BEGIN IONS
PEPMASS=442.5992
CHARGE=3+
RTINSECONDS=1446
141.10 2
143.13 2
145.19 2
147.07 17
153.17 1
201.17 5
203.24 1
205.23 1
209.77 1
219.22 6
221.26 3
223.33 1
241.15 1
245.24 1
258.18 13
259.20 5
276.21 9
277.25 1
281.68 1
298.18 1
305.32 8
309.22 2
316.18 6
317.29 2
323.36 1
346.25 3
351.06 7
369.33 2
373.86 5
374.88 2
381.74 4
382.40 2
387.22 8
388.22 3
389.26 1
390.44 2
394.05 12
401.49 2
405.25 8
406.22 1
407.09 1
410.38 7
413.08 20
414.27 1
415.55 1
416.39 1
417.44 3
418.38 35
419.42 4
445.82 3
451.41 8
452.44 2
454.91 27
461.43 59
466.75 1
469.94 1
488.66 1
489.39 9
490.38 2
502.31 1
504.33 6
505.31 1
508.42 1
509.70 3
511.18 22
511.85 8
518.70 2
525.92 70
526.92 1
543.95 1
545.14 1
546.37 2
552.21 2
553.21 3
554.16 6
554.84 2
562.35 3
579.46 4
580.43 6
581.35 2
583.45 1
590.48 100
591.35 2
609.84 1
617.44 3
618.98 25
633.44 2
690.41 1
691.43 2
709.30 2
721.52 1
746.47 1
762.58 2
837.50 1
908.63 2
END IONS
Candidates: {"[+304.2054]-IAK[+304.2054]EEGA": 0.99}
Modified residues: an iTRAQ 8-plex tag on the N-terminus and an iTRAQ 8-plex tag on K3 | Molecular formula: C44[13C]14H100N14[15N]2O18 | Calculated mass: 1324.7812 Da | Cleavages seen: 6 of 6 | Protein: Large ribosomal subunit protein uL3 (Rpl3, P21531) | Stretches of unproven order: none
Peak assignments: y2 (147.07), y3-H2O (258.18), y3 (276.21), y4-H2O (387.22), y4-H2O+i (388.22), a1 (390.44), y4 (405.25), y4+i (406.22), b1 (418.38), y6^2 (454.91), a2 (461.43), b2 (489.39), b2+i (490.38), b4^2 (525.92), b5^2 (590.48), b6^2 (618.98)

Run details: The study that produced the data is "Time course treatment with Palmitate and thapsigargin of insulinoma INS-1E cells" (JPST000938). organism=Rattus rattus. Digestion was done with trypsin. These are CID spectra acquired on LTQ Orbitrap Velos. Fragments were measured at unit resolution, so match them within 0.5 m/z.